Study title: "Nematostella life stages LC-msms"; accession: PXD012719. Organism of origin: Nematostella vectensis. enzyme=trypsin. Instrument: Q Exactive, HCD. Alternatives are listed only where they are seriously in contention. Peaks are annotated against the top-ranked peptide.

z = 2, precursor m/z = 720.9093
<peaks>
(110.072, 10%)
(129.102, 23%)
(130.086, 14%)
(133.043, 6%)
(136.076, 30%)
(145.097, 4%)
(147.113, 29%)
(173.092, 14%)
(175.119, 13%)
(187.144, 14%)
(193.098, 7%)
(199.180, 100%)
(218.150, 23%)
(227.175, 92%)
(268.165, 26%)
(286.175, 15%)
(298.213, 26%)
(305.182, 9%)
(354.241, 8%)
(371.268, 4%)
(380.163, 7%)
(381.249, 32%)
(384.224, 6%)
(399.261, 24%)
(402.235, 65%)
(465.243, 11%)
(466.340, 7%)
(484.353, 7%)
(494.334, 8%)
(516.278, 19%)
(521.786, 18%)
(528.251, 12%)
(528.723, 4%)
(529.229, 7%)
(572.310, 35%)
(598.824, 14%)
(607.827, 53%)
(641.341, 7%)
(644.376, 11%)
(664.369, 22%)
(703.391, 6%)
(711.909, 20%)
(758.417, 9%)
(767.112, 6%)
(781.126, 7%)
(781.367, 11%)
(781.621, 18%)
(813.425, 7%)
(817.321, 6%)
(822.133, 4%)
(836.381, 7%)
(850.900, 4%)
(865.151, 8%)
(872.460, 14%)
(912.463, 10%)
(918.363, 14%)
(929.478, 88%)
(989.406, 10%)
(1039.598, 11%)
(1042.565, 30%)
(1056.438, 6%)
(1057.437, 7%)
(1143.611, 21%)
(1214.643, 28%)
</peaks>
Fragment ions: y1 +K (147.113) | y2 +A (218.150) | y3 +S (305.182) | y4 +P (402.235) | y5 +N (516.278) | y6 +K (644.376) | y7 +N (758.417) | y8 +N (872.460) | y9 +G (929.478) | y9²⁺ (465.243) | y10 +L (1042.565) | y10²⁺ (521.786) | y11 +T (1143.611) | y11²⁺ (572.310) | y12 +A (1214.643) | y12²⁺ (607.827) | y13²⁺ +L (664.369) | b2 +LL (227.175) | b3 +A (298.213) | b4 +T (399.261) | b10 (1039.598) | y1-H2O (129.102) | y1-NH3 (130.086) | y4-H2O (384.224) | y12-H2O²⁺ (598.824) | b4-H2O (381.249) | b5-H2O (494.334) | a2 (199.180) | a4 (371.268) | parent-H2O²⁺ (711.909) | int(AT-CO) (145.097) | int(AT) (173.092) | int(LAT-H2O) (268.165) | int(LAT) (286.175)
Best match: LLATLGNNKNPSAK [very strong]
Mods: none
Calculated mass: 1439.8096 Da
Precursor mass error: -3.9 ppm
Protein match: Large ribosomal subunit protein P2 (NEMVEDRAFT_v1g160310, A7RLY2)
Species: Nematostella vectensis
Termini: one end was not made by the enzyme
Stretches of unproven order: none